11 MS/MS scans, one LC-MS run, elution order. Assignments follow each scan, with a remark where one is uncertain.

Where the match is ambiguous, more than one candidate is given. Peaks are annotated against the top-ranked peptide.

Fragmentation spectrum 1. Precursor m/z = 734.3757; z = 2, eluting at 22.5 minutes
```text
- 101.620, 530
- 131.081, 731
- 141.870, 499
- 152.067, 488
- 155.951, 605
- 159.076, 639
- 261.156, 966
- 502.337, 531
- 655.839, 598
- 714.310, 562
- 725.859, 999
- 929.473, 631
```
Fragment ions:
  725.859 precursor-NH3²⁺
  261.156 y2
  131.081 a2
  159.076 b2
  502.337 y4
Assignment: SAGTGDSKFDKLNK
Reliability: 60%
Alternatives: other, probability 40%

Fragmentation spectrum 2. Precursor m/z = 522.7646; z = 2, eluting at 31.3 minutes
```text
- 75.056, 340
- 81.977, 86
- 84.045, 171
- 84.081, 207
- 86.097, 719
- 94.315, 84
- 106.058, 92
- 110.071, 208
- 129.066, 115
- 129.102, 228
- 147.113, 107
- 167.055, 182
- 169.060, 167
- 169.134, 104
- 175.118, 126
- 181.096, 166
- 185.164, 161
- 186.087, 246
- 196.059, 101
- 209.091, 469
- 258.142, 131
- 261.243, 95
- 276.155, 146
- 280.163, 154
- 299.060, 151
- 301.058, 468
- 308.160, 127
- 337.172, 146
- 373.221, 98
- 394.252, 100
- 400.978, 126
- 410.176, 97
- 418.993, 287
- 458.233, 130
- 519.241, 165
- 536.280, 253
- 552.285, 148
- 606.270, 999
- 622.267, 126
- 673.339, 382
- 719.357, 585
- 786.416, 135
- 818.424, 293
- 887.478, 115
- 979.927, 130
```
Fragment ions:
  606.270 y5
  86.097 L/I immonium
  719.357 y6
  209.091 b2-H2O
  818.424 y7
  129.102 y1-H2O
  84.081 K-NH3 immonium
  84.045 E-H2O immonium
  519.241 y4
  276.155 y2
  258.142 y2-H2O
  308.160 b3-H2O
  147.113 y1
Assignment: EPVLSNEEK
Reliability: 99%
Calculated monoisotopic mass: 1043.5135 Da | Mass error: +1.1 ppm | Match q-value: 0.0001
Likely also present: GQEM(+15.99)SQTIHYTPR (3+, m/z 521.91): y1 175.118, b2 186.087, y3 373.221, y4 536.280, y5 673.339, y7 887.478

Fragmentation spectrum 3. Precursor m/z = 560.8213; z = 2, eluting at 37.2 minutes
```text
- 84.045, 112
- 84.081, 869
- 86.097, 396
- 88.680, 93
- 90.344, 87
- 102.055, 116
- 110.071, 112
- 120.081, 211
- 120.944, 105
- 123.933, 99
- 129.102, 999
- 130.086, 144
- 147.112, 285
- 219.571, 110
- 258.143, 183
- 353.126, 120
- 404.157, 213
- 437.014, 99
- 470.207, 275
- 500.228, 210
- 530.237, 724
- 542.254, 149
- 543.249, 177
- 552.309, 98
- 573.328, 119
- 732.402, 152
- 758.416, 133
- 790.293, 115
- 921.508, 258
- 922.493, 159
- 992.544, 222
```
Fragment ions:
  129.102 y1-H2O
  84.081 K-NH3 immonium
  86.097 L/I immonium
  147.112 y1
  921.508 y7
  992.544 y8
  258.143 y2-H2O
  732.402 b6
  130.086 y1-NH3
  102.055 E immonium
  84.045 E-H2O immonium
  552.309 precursor-NH3²⁺
Assignment: KAYQQLLEK
Reliability: 99%
Calculated monoisotopic mass: 1119.6288 Da | Mass error: -0.7 ppm | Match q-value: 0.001

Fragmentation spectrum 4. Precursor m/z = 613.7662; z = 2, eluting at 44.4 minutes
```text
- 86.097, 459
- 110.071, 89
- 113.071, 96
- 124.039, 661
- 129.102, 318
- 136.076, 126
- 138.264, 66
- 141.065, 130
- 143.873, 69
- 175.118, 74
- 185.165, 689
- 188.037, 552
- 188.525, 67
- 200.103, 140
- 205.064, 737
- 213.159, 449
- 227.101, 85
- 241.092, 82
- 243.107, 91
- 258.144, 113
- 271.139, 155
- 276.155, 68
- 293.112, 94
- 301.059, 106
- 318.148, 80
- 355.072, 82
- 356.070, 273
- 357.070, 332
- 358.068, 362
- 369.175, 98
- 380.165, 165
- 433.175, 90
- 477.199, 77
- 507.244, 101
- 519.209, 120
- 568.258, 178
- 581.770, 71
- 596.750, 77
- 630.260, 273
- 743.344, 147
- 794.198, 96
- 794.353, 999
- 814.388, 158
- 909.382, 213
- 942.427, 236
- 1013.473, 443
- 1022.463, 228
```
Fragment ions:
  794.353 y6
  205.064 b2
  86.097 L/I immonium
  129.102 y1-H2O
  1022.463 y8
  909.382 y7
  568.258 y4
  141.065 b2-CH4SO
  136.076 Y immonium
  519.209 internal PEYE
  258.144 y2-H2O
  369.175 b4-CH4SO
  433.175 b4
  318.148 b3
  581.770 precursor-CH4SO²⁺
  276.155 y2
Assignment: GM(+15.99)LDPEYEEK
Reliability: 99%
Calculated monoisotopic mass: 1225.5173 Da | Mass error: +0.5 ppm | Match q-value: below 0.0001
Likely also present: VLAGAAISYHHS (2+, m/z 613.32): b2 213.159, y2 243.107, y3 380.165, y5 630.260, y6 743.344, y7 814.388, y10 1013.473

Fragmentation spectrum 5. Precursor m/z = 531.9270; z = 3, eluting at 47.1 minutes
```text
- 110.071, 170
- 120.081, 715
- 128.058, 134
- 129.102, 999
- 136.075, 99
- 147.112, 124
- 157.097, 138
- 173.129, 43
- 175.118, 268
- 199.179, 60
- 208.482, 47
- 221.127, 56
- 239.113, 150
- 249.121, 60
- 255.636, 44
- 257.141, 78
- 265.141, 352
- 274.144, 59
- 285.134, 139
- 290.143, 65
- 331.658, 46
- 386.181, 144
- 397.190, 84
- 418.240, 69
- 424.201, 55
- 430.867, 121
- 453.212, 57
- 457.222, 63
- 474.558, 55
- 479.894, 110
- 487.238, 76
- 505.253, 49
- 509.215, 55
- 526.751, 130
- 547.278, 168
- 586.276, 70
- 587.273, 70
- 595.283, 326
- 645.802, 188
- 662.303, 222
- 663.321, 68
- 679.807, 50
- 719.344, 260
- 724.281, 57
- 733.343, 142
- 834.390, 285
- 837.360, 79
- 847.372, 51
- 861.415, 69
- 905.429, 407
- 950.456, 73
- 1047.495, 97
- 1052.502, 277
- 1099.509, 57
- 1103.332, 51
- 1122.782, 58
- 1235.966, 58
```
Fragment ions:
  129.102 a2
  120.081 F immonium
  905.429 y8
  265.141 y4-H2O²⁺
  595.283 y10²⁺
  834.390 y7
  1052.502 y9
  175.118 y1
  719.344 y12²⁺
  662.303 y5
  645.802 y11²⁺
  110.071 H immonium
  547.278 y4
  239.113 internal TH
  386.181 internal FTH
  733.343 y6
  285.134 internal HF
  157.097 b2
  526.751 y9²⁺
  479.894 y12³⁺
  1047.495 b10
  257.141 internal HF-CO
  586.276 y10-H2O²⁺
  418.240 y3
  861.415 b8
  290.143 y2
  249.121 internal FT
  274.144 y4²⁺
  453.212 y8²⁺
  221.127 internal FT-CO
  331.658 y5²⁺
Assignment: GVFTHFATADEKDR
Reliability: 99%
Calculated monoisotopic mass: 1592.7583 Da | Mass error: +0.5 ppm | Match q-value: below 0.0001

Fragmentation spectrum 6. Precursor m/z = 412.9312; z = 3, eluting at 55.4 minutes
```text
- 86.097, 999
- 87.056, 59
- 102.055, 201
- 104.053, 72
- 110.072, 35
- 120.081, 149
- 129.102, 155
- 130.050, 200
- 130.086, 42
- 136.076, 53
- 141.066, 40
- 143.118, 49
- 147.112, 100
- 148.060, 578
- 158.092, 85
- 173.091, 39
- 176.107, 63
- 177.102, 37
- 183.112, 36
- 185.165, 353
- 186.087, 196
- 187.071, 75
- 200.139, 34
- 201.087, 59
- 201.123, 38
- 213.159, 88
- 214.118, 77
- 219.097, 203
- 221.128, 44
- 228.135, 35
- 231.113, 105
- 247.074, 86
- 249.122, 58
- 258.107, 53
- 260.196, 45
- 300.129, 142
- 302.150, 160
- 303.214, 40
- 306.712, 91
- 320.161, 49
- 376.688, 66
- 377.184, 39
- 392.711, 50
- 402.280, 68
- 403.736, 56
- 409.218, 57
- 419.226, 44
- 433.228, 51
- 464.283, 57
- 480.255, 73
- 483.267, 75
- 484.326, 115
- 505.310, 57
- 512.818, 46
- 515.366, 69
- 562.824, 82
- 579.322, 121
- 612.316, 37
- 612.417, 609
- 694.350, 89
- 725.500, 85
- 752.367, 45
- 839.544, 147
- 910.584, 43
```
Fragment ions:
  86.097 L/I immonium
  612.417 y5
  185.165 a2
  129.102 y1-H2O
  839.544 y7
  300.129 internal NAN
  147.112 y1
  306.712 y5²⁺
  213.159 b2
  725.500 y6
  515.366 y4
  402.280 y3
  87.056 N immonium
  512.818 y9²⁺
  910.584 y8
  130.086 y1-NH3
  303.214 y2
Assignment: IVNANLPIVRK
Reliability: 99%
Calculated monoisotopic mass: 1235.7714 Da | Mass error: +0.3 ppm | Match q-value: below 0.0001
Likely also present: MDVAFSR (2+, m/z 413.20): b2 247.074, y3 409.218, y4 480.255, y5 579.322, y6 694.350

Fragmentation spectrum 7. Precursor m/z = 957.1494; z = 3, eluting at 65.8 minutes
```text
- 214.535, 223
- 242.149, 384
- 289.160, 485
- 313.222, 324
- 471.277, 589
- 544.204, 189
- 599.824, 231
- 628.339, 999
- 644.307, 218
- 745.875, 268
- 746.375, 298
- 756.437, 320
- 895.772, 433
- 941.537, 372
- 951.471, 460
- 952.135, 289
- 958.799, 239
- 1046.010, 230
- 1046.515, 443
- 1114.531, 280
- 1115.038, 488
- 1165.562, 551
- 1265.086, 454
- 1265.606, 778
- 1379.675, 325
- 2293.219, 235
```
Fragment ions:
  628.339 y5
  471.277 y8²⁺
  1115.038 y20²⁺ isotope
  289.160 y2
  951.471 precursor-NH3³⁺
  1265.086 y23²⁺
  1046.515 y19²⁺ isotope
  895.772 y25³⁺
  242.149 b3
  941.537 y8
  1379.675 b14
  756.437 y6
  746.375 y13²⁺ isotope
  1114.531 y20²⁺
  745.875 y13²⁺
  599.824 y11²⁺
  1046.010 y19²⁺
Assignment: AIGVEATHEGSVLDYEAADGKKPLENR
Reliability: 90%
Calculated monoisotopic mass: 2868.4254 Da | Mass error: +0.4 ppm | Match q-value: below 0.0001

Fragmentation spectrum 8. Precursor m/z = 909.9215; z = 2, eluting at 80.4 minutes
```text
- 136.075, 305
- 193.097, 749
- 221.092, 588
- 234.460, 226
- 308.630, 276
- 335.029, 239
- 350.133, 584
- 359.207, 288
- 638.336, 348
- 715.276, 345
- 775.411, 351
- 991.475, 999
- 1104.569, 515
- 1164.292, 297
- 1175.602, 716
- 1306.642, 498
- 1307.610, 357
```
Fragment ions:
  991.475 y8
  193.097 a2
  1175.602 y10
  221.092 b2
  350.133 b3
  1104.569 y9
  1306.642 y11
  775.411 y6
  715.276 b6
  136.075 Y immonium
Assignment: GYEYMAITDHSQYLK
Reliability: 99%
Calculated monoisotopic mass: 1817.8294 Da | Mass error: -0.5 ppm | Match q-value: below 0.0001

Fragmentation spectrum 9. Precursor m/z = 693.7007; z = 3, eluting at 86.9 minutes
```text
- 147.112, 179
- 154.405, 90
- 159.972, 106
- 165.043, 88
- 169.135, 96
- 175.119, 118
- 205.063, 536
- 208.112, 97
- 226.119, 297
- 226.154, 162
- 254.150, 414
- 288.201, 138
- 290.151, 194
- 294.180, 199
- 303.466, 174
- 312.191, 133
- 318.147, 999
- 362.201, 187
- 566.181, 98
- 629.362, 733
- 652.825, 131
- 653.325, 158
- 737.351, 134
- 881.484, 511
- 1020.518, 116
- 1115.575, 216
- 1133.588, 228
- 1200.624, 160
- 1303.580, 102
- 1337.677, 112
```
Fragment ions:
  318.147 b3
  629.362 y6
  205.063 b2
  881.484 y16²⁺
  254.150 b3-CH4SO
  294.180 internal IPT-H2O
  290.151 a3
  362.201 y3
  147.112 y1
  1200.624 y11
  312.191 internal IPT
  1337.677 b12
Assignment: M(+15.99)GIPTIIHEQNSLPGITNK
Reliability: 90%
Calculated monoisotopic mass: 2078.0830 Da | Mass error: -1.3 ppm | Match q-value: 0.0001

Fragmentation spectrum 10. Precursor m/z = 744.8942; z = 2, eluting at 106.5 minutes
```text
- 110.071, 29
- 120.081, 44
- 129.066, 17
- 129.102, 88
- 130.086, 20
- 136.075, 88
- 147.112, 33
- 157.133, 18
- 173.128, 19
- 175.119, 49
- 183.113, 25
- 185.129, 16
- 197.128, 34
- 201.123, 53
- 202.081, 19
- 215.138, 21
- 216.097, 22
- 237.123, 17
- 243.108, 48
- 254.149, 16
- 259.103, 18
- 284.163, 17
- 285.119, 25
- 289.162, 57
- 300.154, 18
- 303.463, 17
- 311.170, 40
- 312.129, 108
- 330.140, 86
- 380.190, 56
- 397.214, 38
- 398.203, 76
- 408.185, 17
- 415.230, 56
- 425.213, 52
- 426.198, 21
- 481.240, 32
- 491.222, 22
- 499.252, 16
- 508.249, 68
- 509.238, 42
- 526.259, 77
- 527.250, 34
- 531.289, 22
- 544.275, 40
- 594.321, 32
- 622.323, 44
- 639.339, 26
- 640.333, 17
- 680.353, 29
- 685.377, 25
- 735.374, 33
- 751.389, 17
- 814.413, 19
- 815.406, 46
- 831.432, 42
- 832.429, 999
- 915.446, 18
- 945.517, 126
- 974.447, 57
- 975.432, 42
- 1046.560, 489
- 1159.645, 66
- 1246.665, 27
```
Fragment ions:
  832.429 y7
  1046.560 y9
  945.517 y8
  312.129 b4-H2O
  330.140 b4
  526.259 b6-H2O
  1159.645 y10
  289.162 y2
  415.230 internal IPGF
  201.123 internal SI
  425.213 b5-H2O
  175.119 y1
  243.108 b3
  815.406 y7-NH3
  120.081 F immonium
  544.275 b6
  197.128 internal IT-H2O
  527.250 b6-NH3
  735.374 y6
  1246.665 y11
  639.339 b7-H2O
  183.113 internal SI-H2O
  531.289 y4
  426.198 b5-NH3
  215.138 internal IT
  173.128 internal SI-CO
  202.081 internal NS
  814.413 y7-H2O
  259.103 internal GNS
  640.333 b7-NH3
  129.066 b2
Assignment: AGNSITIPGFLENR
Reliability: 99%
Calculated monoisotopic mass: 1487.7732 Da | Mass error: +0.4 ppm | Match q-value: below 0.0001

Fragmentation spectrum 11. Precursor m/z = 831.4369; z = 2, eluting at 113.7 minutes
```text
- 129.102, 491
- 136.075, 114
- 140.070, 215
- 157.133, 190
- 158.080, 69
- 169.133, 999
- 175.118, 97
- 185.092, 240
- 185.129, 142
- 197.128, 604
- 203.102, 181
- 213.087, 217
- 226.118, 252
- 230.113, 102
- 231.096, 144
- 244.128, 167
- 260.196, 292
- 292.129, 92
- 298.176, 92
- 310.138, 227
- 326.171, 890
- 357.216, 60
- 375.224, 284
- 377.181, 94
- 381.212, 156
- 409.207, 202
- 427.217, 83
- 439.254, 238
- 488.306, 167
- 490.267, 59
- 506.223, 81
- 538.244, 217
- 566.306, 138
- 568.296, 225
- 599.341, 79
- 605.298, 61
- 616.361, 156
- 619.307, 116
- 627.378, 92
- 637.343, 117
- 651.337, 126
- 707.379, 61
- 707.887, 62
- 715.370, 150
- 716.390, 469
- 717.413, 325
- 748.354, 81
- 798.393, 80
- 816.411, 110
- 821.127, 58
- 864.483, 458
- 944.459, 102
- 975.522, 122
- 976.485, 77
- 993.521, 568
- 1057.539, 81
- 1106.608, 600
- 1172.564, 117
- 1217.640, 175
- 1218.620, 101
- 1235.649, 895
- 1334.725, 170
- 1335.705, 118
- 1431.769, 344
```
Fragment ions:
  169.133 internal PV-CO
  1235.649 y10
  326.171 internal PVE
  197.128 internal PV
  1106.608 y9
  993.521 y8
  716.390 y12²⁺
  864.483 y7
  1431.769 y12
  717.413 y6
  260.196 y2
  375.224 y3
  439.254 internal PVEL
  310.138 b3-H2O
  568.296 internal PVELE
  213.087 b2-H2O
  538.244 b5-H2O
  409.207 b4-H2O
  203.102 a2
  1217.640 y10-H2O
  1334.725 y11
  488.306 y4
  244.128 internal DK
  616.361 y5
  715.370 internal PVELEF
  231.096 b2
  651.337 b6-H2O
  975.522 y8-H2O
  230.113 internal TQ
  1218.620 y10-NH3
  377.181 internal FTQ
  298.176 internal TPV
  427.217 b4
  506.223 internal EFTQ
  798.393 b7
  599.341 y5-NH3
  976.485 y8-NH3
  707.887 y12-H2O²⁺ isotope
  707.379 y12-H2O²⁺
  357.216 y3-H2O
  490.267 internal FTQI
Assignment: ETPVELEFTQIDKL
Reliability: 99%
Calculated monoisotopic mass: 1660.8560 Da | Mass error: +2.0 ppm | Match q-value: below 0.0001

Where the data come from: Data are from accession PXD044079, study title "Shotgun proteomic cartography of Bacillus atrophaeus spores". The sample derives from Bacillus atrophaeus ATCC 9372. Recorded for this sample: strain: ATCC 9372; material: spores; extract: SDS-PAGE single band, trypsin digest. enzyme=trypsin. For these measurements the instrument was Q Exactive HF.